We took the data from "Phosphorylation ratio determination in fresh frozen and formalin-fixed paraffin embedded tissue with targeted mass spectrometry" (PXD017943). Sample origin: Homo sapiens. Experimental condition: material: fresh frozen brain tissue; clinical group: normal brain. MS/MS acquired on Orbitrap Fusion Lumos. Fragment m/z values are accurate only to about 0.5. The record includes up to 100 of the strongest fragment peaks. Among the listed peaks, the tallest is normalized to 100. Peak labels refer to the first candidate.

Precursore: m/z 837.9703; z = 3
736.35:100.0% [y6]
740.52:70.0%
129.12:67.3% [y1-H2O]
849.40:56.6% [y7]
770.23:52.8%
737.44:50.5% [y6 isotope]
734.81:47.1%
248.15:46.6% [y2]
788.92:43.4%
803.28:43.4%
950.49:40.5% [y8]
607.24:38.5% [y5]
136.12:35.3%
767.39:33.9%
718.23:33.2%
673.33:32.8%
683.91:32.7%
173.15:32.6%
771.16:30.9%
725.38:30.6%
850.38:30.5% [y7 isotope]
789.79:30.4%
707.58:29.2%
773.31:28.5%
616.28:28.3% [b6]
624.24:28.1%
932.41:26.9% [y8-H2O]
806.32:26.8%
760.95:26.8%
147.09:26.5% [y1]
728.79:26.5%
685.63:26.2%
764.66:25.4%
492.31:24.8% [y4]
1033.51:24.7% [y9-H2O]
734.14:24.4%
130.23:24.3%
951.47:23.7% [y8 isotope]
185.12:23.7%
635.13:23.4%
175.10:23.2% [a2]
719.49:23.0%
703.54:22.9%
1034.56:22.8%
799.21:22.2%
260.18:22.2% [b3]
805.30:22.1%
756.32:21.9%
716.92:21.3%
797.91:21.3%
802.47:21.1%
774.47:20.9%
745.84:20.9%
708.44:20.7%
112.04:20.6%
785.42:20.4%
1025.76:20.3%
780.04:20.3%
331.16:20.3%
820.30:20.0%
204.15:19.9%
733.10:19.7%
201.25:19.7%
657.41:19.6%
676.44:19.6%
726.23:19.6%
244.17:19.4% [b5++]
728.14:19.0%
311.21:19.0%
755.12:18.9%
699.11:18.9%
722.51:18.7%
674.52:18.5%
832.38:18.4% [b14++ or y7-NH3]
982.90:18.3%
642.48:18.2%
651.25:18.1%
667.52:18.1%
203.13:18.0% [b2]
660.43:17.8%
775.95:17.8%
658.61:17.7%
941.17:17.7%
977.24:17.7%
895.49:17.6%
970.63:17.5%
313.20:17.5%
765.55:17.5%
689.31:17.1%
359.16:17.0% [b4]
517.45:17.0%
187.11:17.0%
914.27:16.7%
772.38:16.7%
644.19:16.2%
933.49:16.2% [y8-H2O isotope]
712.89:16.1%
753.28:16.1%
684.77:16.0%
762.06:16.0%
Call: SDGVKESS[+79.9663]ES[+79.9663]T[+79.9663]NTTIEDEDTK
Estimated probability: 20%
Runners-up: SDGVKESS[+79.9663]ES[+79.9663]TNT[+79.9663]TIEDEDTK [15%]; SDGVKES[+79.9663]SES[+79.9663]T[+79.9663]NTTIEDEDTK [15%]; SDGVKES[+79.9663]SES[+79.9663]TNT[+79.9663]TIEDEDTK [10%]
Positional isomers that this scan does not fully resolve.
Precursor neutral mass: 2510.889 Da